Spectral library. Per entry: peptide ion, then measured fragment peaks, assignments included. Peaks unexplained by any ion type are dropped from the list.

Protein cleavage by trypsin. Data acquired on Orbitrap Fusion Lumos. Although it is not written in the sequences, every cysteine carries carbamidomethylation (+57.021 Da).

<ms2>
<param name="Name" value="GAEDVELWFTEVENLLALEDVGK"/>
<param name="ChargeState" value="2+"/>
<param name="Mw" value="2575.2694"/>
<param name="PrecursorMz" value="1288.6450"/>
<moz>159.092 187.107 204.134 229.118 245.077 258.108 303.203 344.144 373.136 418.227 472.201 547.276 573.247 583.227 601.248 660.356 714.330 731.392 844.481 900.414 1071.596 1200.645 1299.717 1529.809 1676.856</moz>
<h>35 19 52 35 42 29 36 46 73 35 44 46 27 27 53 83 56 100 61 30 29 47 37 64 44</h>
<label>"imm W" "y2-17" "y2" "int VE" "int ED" "b3" "y3" "int EDV" "b4" "y4" "b5" "y5" "a6" "b6-18" "b6" "y6" "b7" "y7" "y8" "b8" "y10" "y11" "y12" "y14" "y15"</label>
</ms2>
Confidence in the match: 0.99

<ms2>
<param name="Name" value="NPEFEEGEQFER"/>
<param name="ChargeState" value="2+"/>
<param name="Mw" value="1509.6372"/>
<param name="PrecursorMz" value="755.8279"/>
<moz>175.119 195.076 199.108 212.103 227.102 249.125 277.117 304.163 324.119 341.146 374.172 579.285 708.335 765.352 876.380 894.396 1005.431 1023.439 1152.494 1170.506 1281.534 1299.543</moz>
<h>39 18 11 33 15 9 11 11 25 20 9 13 8 51 15 51 16 66 9 100 10 33</h>
<label>"y1" "b2-17" "int PE-28" "b2" "int PE" "int EF-28" "int EF" "y2" "b3-17" "b3" "y6-18(2+)" "y4" "y5" "y6" "y7-18" "y7" "y8-18" "y8" "y9-18" "y9" "y10-18" "y10"</label>
</ms2>
Confidence in the match: 0.99

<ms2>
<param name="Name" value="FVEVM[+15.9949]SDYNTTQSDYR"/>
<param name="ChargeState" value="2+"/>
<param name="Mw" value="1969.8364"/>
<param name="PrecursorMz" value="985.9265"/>
<moz>157.107 175.119 219.149 229.119 247.144 338.183 376.187 453.211 540.244 668.304 769.346 870.399 967.412 1147.499 1262.525 1349.567 1432.596 1496.604 1497.613 1531.667</moz>
<h>7 22 90 13 59 100 38 10 22 13 21 29 15 42 26 54 40 13 16 16</h>
<label>"y1-18" "y1" "a2" "int VE" "b2" "y2" "b3" "y3" "y4" "y5" "y6" "y7" "y8-17" "y9" "y10" "y11" "y12-64" "y12" "y12 isotope" "y13-64"</label>
</ms2>
Confidence in the match: 0.99

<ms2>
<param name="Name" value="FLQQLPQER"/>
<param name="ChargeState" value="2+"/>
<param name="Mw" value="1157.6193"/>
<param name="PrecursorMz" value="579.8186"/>
<moz>120.081 175.119 226.119 233.165 242.150 257.125 261.160 265.141 304.164 370.210 389.219 432.222 440.736 441.230 512.247 517.277 529.274 642.357 753.388 770.415 880.462 881.447 898.473 1011.554</moz>
<h>39 18 5 46 8 10 14 10 4 6 10 9 32 8 11 5 100 40 10 56 7 21 61 5</h>
<label>"imm F" "y1" "int PQ" "a2" "int LQ" "int QQ" "b2" "y4(2+)" "y2" "int LQQ" "b3" "y3" "y7-18(2+)" "y7-17(2+)" "y4-17" "b4" "y4" "y5" "y6-17" "y6" "y7-18" "y7-17" "y7" "y8"</label>
</ms2>
Confidence in the match: 0.99

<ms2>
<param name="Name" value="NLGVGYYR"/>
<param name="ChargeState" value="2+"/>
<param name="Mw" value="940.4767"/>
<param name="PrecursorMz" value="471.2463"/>
<moz>112.087 136.076 158.093 175.119 200.139 211.108 228.135 285.157 321.156 558.267 657.335 697.333 714.357</moz>
<h>5 84 7 35 67 5 23 12 9 37 14 10 100</h>
<label>"imm R-17" "imm Y" "y1-17" "y1" "a2" "b2-17" "b2" "b3" "y2-17" "y4" "y5" "y6-17" "y6"</label>
</ms2>
Confidence in the match: 0.95